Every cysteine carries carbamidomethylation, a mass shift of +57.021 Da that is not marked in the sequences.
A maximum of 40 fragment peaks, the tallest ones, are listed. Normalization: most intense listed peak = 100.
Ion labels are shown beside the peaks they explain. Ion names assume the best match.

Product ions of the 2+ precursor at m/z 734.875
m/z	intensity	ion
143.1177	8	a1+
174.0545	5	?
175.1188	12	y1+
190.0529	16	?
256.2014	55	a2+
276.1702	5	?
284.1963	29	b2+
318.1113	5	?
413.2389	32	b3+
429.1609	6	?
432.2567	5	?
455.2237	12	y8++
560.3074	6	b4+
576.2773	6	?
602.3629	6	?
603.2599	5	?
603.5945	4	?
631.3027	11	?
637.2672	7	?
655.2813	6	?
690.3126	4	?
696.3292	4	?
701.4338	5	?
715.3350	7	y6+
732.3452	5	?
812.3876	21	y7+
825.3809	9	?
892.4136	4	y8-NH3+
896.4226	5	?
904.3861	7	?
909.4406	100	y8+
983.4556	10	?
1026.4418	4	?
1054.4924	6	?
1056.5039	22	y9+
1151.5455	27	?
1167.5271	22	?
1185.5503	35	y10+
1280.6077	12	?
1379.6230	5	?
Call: [+42.0106]-KIEFPPPNEEAR, 95%; K[+42.0106]IEFPPPNEEAR, 5%
Localization is not certain.
Modified residues: acetylation on the N-terminus
Theoretical neutral mass: 1467.7358 Da
Matched intensity: 62%
Bond coverage: 6 of 11
Organism: Homo sapiens

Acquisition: The sample was taken from Homo sapiens. Sample conditions: run type: fraction series; strain: Jurkat; material: cell lysate; extract: ubiquitinated peptides (COFRADIC enrichment); method: Q Exactive. Digestion was done with trypsin. Tandem mass spectra were obtained by HCD.